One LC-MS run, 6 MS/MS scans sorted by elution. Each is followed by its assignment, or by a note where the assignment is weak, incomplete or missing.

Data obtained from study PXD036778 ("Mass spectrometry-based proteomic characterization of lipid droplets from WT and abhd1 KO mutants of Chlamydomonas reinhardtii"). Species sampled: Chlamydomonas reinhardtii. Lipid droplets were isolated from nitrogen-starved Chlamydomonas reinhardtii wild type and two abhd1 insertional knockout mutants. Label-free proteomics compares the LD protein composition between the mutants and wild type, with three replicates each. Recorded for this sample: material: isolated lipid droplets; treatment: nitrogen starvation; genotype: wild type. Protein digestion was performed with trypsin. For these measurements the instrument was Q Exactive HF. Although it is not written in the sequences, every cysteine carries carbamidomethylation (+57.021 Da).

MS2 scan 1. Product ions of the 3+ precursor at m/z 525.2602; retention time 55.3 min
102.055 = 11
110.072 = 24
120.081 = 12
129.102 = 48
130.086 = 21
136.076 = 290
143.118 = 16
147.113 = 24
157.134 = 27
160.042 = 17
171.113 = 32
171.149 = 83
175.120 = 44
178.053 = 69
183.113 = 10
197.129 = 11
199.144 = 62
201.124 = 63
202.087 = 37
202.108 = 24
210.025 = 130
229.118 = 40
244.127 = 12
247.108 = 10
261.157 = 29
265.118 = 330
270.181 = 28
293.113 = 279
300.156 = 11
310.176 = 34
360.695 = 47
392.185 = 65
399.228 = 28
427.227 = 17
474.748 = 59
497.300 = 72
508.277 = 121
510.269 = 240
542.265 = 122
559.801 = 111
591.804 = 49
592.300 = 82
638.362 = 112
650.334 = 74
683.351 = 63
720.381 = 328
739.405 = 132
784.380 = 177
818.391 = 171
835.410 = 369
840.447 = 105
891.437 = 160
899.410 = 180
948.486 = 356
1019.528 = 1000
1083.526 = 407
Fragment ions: 147.113 y1, 261.157 y2, 784.380 y6, 899.410 y7, 1083.526 y9, 542.265 y9^2, 591.804 y10^2, 293.113 b2, 392.185 b3, 129.102 y1-H2O, 130.086 y1-NH3, 244.127 y2-NH3, 720.381 y6-CH4SO, 835.410 y7-CH4SO, 1019.528 y9-CH4SO, 510.269 y9-CH4SO^2, 559.801 y10-CH4SO^2, 265.118 a2, 270.181 int. VVA, 300.156 int. ALD, 399.228 int. EVVA, 102.055 immonium E, 136.076 immonium Y
Rank 1: YEVVALDM(+15.99)RGYNK
Certainty: 0.99

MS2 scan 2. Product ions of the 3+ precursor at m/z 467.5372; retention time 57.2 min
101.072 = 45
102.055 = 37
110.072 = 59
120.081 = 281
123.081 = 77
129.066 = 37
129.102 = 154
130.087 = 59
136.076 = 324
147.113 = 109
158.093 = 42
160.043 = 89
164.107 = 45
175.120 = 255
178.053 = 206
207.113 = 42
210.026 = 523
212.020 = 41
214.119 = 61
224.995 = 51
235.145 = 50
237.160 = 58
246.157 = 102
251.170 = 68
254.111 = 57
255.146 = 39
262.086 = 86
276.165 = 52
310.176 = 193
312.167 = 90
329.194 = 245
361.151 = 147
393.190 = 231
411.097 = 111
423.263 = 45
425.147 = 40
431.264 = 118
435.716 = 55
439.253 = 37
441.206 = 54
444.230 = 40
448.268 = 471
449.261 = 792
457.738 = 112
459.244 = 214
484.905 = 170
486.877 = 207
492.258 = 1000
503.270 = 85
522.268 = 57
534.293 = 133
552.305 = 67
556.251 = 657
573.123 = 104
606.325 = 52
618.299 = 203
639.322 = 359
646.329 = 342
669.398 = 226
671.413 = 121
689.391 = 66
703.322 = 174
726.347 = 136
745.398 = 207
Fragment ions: 175.120 y1, 246.157 y2, 393.190 y3, 556.251 y4, 703.322 y5, 214.119 b2, 361.151 b3, 158.093 y1-NH3, 329.194 y3-CH4SO, 492.258 y4-CH4SO, 639.322 y5-CH4SO, 425.147 int. NM(+15.99)Y, 120.081 immonium F, 136.076 immonium Y
Rank 1: VNM(+15.99)YSSFYM(+15.99)AR
Certainty: 0.99

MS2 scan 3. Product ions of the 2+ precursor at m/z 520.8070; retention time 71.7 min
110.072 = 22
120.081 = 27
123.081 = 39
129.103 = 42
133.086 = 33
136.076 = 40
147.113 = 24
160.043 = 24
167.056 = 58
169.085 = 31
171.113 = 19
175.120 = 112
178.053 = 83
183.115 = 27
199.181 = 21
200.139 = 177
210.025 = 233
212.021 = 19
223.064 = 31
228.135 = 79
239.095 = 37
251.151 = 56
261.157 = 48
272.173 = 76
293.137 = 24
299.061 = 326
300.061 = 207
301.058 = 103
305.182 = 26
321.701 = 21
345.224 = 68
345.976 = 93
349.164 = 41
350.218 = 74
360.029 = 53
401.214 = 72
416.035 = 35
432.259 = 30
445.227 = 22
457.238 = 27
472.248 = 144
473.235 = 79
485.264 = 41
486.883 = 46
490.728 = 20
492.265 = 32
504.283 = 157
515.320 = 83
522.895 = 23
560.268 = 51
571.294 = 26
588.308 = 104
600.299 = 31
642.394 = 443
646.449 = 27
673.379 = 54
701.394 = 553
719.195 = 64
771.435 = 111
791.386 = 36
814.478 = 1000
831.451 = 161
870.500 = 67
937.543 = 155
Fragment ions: 175.120 y1, 345.224 y3, 432.259 y4, 642.394 y6, 321.701 y6^2, 771.435 y7, 870.500 y8, 171.113 b2
Rank 1: GLVEPLSVAR
Certainty: 0.90

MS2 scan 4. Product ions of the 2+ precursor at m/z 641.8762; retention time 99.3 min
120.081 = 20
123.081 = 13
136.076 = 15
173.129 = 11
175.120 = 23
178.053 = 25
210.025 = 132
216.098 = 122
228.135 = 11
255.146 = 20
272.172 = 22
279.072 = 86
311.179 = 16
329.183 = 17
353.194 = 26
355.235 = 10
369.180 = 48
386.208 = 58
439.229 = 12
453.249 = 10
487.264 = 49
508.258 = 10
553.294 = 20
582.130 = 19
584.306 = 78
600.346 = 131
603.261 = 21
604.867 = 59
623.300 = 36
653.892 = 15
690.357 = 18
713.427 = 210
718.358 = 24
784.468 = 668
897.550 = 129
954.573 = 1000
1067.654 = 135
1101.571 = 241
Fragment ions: 175.120 y1, 272.172 y2, 487.264 y4, 600.346 y5, 713.427 y6, 784.468 y7, 954.573 y9, 1067.654 y10, 216.098 b2, 329.183 b3, 386.208 b4, 897.550 b9, 255.146 y2-NH3, 369.180 b4-NH3, 553.294 b6-NH3, 228.135 int. NI, 355.235 int. IGIA
Rank 1: TNIGIALITNPR
Certainty: 0.99

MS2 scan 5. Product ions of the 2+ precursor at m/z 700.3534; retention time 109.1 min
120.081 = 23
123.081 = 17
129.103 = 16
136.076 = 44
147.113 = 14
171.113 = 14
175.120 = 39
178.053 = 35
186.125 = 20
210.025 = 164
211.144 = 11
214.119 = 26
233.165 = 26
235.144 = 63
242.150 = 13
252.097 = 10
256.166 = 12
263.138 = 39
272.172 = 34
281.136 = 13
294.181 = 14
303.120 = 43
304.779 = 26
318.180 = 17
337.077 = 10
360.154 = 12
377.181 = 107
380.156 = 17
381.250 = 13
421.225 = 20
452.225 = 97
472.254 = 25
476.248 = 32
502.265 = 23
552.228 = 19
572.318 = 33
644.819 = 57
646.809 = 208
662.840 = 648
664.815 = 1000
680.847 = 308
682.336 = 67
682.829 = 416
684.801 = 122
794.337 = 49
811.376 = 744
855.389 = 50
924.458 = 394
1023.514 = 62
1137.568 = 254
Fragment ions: 175.120 y1, 452.225 y3, 811.376 y6, 924.458 y7, 1023.514 y8, 1137.568 y9, 263.138 b2, 377.181 b3, 476.248 b4, 794.337 y6-NH3, 360.154 b3-NH3, 235.144 a2, 120.081 immonium F, 136.076 immonium Y
Rank 1: YVNVLPFDYNR
Certainty: 0.99

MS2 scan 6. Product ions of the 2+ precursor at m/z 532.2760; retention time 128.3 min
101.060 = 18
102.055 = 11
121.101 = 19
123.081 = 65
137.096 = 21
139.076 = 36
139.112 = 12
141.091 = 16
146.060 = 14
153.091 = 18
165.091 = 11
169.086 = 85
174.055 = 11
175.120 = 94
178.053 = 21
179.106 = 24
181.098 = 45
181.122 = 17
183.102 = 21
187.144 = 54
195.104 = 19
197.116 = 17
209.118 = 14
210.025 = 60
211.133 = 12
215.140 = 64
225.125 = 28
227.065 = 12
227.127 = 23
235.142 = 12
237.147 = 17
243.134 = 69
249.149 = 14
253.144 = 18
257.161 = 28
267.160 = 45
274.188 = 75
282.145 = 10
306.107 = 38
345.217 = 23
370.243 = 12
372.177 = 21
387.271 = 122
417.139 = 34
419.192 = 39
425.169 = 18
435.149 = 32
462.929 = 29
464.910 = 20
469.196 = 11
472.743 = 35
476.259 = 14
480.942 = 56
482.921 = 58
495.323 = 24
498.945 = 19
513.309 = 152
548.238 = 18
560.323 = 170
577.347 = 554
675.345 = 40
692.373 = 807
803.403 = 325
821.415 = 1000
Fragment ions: 175.120 y1, 692.373 y5, 821.415 y6, 243.134 b2, 372.177 b3, 675.345 y5-NH3, 803.403 y6-H2O, 225.125 b2-H2O, 215.140 a2, 102.055 immonium E
Rank 1: LEELM(+15.99)KER
Certainty: 0.60